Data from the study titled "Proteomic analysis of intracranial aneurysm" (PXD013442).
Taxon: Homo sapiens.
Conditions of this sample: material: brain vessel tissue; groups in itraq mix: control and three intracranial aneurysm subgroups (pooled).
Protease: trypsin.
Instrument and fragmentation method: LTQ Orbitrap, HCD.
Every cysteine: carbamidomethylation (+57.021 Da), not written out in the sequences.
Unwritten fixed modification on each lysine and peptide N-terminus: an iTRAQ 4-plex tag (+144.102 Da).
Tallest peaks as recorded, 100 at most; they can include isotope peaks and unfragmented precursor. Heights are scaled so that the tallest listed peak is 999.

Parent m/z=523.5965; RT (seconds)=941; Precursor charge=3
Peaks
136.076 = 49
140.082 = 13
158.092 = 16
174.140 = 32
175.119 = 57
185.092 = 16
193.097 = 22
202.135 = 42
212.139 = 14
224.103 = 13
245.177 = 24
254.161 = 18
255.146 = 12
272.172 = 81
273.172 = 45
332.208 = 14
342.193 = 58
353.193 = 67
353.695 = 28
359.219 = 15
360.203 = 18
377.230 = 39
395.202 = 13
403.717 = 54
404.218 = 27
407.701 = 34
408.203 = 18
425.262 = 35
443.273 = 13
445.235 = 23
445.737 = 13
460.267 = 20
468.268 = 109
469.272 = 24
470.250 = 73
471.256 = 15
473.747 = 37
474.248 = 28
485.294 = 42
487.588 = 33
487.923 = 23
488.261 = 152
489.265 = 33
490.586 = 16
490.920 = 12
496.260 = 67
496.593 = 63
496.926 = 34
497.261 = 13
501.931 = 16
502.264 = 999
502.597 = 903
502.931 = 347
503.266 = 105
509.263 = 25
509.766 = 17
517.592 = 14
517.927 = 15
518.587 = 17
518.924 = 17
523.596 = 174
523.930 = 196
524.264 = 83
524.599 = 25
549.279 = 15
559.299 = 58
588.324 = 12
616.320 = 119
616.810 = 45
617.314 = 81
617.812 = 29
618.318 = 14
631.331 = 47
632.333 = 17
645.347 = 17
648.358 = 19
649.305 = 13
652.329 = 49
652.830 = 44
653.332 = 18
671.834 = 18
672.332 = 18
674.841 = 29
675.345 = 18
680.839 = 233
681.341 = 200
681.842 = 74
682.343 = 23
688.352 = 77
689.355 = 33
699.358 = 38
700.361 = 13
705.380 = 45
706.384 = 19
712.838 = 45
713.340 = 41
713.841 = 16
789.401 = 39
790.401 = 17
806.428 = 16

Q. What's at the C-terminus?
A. Residue: arginine (R).

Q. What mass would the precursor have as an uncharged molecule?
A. Taking the proton mass 1.00728 off the m/z and then multiplying by 3 gives 1567.768 Da.

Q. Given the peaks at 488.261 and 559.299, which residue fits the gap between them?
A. The gap equals 71.038 and corresponds to alanine (A), which has a residue mass of 71.037.

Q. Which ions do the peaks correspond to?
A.
y1 175.119
y2 272.172
y4 485.294
y5 648.358
y6 705.380
y6++ 353.193
y7 806.428
y7++ 403.717
b3 360.203
b4 488.261
b5 559.299
b6 616.320
b12++ 649.305
y1-NH3 158.092
y2-H2O 254.161
y2-NH3 255.146
y4-NH3 468.268
y5-NH3 631.331
y6-NH3 688.352
y7-NH3 789.401
y7-NH3++ 395.202
b3-H2O 342.193
b4-H2O 470.250
b7-CH4SO 699.358
a3 332.208
a4 460.267
a6 588.324
precursor-CH4SO+++ 502.264
precursor-H2O+++ 517.592
precursor+++ 523.596
internal YGRP 474.248
immonium Y 136.076
y6++ isotope 353.695
y7++ isotope 404.218
y4-NH3 isotope 469.272
b4-H2O isotope 471.256
b4 isotope 489.265
precursor-CH4SO+++ isotope 502.597
precursor-CH4SO+++ 2nd isotope 502.931
precursor-CH4SO+++ 3rd isotope 503.266
precursor-H2O+++ isotope 517.927
precursor+++ isotope 523.930
precursor+++ 2nd isotope 524.264
precursor+++ 3rd isotope 524.599
y5-NH3 isotope 632.333
y6-NH3 isotope 689.355
b7-CH4SO isotope 700.361
y6 isotope 706.384
y7-NH3 isotope 790.401

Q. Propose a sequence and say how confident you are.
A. GASQAGM(ox)TGYGRPR (0.99)

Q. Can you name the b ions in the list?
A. b3, b4, b5, b6 and b12.

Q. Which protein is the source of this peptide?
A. Transgelin (TAGLN, Q01995), residues 184 to 197.

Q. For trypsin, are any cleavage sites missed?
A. None were missed.